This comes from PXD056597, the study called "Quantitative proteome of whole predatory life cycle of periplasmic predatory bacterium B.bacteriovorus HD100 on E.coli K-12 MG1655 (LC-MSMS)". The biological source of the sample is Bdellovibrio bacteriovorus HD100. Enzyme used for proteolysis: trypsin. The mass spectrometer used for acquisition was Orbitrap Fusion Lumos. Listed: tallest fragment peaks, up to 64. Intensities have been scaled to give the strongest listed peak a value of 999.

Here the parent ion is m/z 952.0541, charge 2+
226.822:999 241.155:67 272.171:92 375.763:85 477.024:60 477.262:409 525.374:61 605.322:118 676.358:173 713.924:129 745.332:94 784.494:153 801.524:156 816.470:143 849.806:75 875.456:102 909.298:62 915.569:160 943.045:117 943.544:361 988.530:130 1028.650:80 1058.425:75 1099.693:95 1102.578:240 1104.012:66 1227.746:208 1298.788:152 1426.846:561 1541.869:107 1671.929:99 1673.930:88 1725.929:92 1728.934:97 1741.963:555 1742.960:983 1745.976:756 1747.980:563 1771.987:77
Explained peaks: 272.17: y2, 477.26: b2, 605.32: b4, 676.36: b5, 713.92: y12^2, 784.49: y4-NH3, 801.52: y4, 816.47: b12^2, 875.46: b8, 915.57: y5, 943.05: precursor-H2O^2, 943.54: precursor-NH3^2, 988.53: b9, 1028.65: y6, 1099.69: y7, 1102.58: b10, 1227.75: y9, 1298.79: y10, 1426.85: y12, 1541.87: y13
Proposed peptide: [TMTpro]-GDGAAGAALNPK[TMTpro]PR [99%]
Molecular formula: C70[13C]14H141N21[15N]4O24
Monoisotopic mass: 1902.0932 Da
Precursor error: +0.2 ppm
Share of listed intensity explained: 43%
Cleavages seen: 9 of 13
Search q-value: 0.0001
Species: Bdellovibrio bacteriovorus
Measured neutral mass: 1902.094 Da
Order not fixed by the main ion series: G3-A4, G6-A7, P11-K12, P13-R14